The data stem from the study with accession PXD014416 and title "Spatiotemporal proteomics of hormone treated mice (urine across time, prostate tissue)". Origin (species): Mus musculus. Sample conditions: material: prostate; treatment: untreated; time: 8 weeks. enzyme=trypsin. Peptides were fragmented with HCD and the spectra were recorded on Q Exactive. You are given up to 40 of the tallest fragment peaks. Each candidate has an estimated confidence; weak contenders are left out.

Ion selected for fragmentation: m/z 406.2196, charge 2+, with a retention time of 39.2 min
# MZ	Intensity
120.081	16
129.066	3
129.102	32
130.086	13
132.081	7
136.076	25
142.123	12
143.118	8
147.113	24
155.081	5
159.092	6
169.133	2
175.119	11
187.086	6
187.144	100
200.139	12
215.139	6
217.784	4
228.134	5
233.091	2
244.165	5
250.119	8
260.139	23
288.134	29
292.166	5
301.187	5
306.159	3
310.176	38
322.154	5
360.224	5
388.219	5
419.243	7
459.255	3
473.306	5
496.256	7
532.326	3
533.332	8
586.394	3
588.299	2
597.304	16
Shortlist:
* TITAFMK (toss-up, 55%)
* TITN[+0.9840]HPK (long shot, 5%)
The evidence is split between these peptides.
Ions assigned (top candidate):
immonium F: 120.081
y1-H2O: 129.102
y1-NH3: 130.086
y1: 147.113
a2: 187.144
b2: 215.139
y4: 496.256
y5: 597.304